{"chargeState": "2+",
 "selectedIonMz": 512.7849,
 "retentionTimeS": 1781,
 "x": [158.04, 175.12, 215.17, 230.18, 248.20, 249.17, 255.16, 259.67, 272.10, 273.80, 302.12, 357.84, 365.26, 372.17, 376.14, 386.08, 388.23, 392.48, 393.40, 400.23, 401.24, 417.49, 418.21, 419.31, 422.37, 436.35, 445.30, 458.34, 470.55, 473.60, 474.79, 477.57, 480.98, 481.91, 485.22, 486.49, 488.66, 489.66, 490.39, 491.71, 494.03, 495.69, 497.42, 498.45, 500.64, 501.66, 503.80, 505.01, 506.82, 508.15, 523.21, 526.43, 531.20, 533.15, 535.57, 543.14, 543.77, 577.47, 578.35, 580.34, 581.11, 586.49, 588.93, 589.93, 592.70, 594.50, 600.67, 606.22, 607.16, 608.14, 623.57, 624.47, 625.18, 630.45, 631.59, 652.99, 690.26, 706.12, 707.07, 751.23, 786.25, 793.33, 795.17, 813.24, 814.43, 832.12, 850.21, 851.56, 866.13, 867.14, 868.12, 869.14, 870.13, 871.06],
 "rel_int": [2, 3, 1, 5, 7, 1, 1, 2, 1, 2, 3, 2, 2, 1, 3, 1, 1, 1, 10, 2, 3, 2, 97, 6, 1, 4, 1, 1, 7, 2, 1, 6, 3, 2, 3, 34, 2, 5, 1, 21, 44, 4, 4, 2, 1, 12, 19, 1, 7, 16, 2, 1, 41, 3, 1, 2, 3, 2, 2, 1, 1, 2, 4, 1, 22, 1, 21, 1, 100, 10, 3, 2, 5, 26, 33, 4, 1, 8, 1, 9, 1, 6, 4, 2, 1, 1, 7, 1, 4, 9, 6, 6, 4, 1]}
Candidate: (+229.16)-YVDVSGR
Est. probability: 0.95
Molecular formula: C42[13C]4H74N11[15N]O14
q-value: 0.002
Species: Mus musculus
Observed mass: 1023.555 Da
Residues whose order the peaks leave open: V4-S5
Ions assigned: {"175.12": "y1", "302.12": "y3-NH3", "365.26": "a1", "393.40": "b1", "400.23": "y4-H2O", "418.21": "y4", "419.31": "y4 iso1", "503.80": "precursor-H2O++", "533.15": "y5", "607.16": "b3", "608.14": "b3 iso1", "793.33": "b5", "850.21": "b6"}

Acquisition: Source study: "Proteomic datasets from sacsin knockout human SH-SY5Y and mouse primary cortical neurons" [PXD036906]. In terms of species, the sample is from Mus musculus. The enzyme used for digestion was trypsin. These are CID spectra. MS2 resolution: low (0.5 m/z tolerance).